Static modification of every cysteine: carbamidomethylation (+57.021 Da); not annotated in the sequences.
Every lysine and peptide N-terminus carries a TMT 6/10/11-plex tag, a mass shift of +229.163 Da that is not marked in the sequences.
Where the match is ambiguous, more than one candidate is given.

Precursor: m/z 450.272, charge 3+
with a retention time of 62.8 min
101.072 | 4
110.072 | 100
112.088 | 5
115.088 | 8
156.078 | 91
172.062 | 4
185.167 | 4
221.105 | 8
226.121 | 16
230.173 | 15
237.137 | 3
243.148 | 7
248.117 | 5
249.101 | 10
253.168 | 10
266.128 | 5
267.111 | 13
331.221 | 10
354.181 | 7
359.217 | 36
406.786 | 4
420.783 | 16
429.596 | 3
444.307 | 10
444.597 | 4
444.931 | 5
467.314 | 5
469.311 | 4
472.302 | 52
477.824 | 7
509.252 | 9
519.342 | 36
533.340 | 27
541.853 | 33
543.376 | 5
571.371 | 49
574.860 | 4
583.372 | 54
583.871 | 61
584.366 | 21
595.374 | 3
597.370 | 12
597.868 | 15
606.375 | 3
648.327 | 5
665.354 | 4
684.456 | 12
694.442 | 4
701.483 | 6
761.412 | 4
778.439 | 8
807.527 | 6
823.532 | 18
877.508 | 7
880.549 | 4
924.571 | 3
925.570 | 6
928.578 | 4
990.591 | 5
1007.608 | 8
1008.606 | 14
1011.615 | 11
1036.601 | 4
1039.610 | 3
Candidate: EIVIRPQQH, 0.99
Mods: only the fixed ones | Monoisotopic mass: 1347.7826 Da | Share of listed intensity explained: 61% | Backbone bonds with an ion: 8 of 8 | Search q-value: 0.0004 | Peptide ends: one end was not made by the enzyme
Annotation:
ion	m/z
immonium Q	101.072
immonium H	110.072
immonium R-NH3	112.088
y1	156.078
internal PQ	226.121
whole tag	230.173
y2-H2O	266.128
y2-NH3	267.111
a1	331.221
internal PQQ	354.181
b1	359.217
b5 2+	420.783
a2	444.307
parent-NH3 3+	444.597
parent-NH3 3+ isotope	444.931
b6 2+	469.311
b2	472.302
y4	509.252
b7 2+	533.340
a3	543.376
b3	571.371
b8 2+	597.370
b8 2+ isotope	597.868
y5-NH3	648.327
y5	665.354
b4	684.456
y6-NH3	761.412
y6	778.439
b5-NH3	823.532
y7	877.508
y8	990.591

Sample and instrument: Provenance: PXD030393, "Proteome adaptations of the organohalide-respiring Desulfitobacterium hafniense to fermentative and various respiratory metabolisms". The biological material was derived from Desulfitobacterium hafniense DCB-2. Sample details: strain: DCB-2; material: cells; extract: OFF-Gel peptide fraction; fraction: 10. Cleaved with trypsin. The instrument was Orbitrap Fusion Lumos, and the fragmentation method was HCD.